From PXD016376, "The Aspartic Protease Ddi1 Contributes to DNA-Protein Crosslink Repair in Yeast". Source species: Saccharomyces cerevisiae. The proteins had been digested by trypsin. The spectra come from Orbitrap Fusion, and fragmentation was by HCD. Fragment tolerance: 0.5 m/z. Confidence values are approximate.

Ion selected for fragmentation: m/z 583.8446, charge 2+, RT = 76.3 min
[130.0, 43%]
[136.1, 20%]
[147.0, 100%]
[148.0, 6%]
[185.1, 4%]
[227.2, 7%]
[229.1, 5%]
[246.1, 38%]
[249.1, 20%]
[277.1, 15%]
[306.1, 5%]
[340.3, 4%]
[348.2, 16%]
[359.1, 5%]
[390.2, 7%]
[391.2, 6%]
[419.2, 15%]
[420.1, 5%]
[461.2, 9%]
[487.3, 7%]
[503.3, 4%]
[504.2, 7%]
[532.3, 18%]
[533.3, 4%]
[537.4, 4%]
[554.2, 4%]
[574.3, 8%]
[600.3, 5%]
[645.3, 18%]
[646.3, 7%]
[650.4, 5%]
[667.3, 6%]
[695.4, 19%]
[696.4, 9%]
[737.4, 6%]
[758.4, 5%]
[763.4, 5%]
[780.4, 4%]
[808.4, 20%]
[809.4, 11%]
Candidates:
* YLAAYLLLVQ (99%)
Modifications: none
Calculated monoisotopic mass: 1165.6747 Da
Precursor error: -0.0 ppm
Intensity explained: 66%
Taxon: Saccharomyces cerevisiae
Termini: one end was not made by the enzyme
Order taken from the database: Y1-L2, Y5-L6
What each peak is:
[130.0, 43%] y1-NH3
[136.1, 20%] unassigned
[147.0, 100%] y1
[148.0, 6%] unassigned
[185.1, 4%] unassigned
[227.2, 7%] unassigned
[229.1, 5%] y2-NH3
[246.1, 38%] y2
[249.1, 20%] a2
[277.1, 15%] b2
[306.1, 5%] unassigned
[340.3, 4%] unassigned
[348.2, 16%] b3
[359.1, 5%] y3
[390.2, 7%] unassigned
[391.2, 6%] unassigned
[419.2, 15%] b4
[420.1, 5%] b4 M+1
[461.2, 9%] unassigned
[487.3, 7%] unassigned
[503.3, 4%] unassigned
[504.2, 7%] unassigned
[532.3, 18%] unassigned
[533.3, 4%] unassigned
[537.4, 4%] unassigned
[554.2, 4%] a5
[574.3, 8%] unassigned
[600.3, 5%] unassigned
[645.3, 18%] unassigned
[646.3, 7%] unassigned
[650.4, 5%] unassigned
[667.3, 6%] a6
[695.4, 19%] b6
[696.4, 9%] b6 M+1
[737.4, 6%] unassigned
[758.4, 5%] unassigned
[763.4, 5%] unassigned
[780.4, 4%] a7
[808.4, 20%] b7
[809.4, 11%] b7 M+1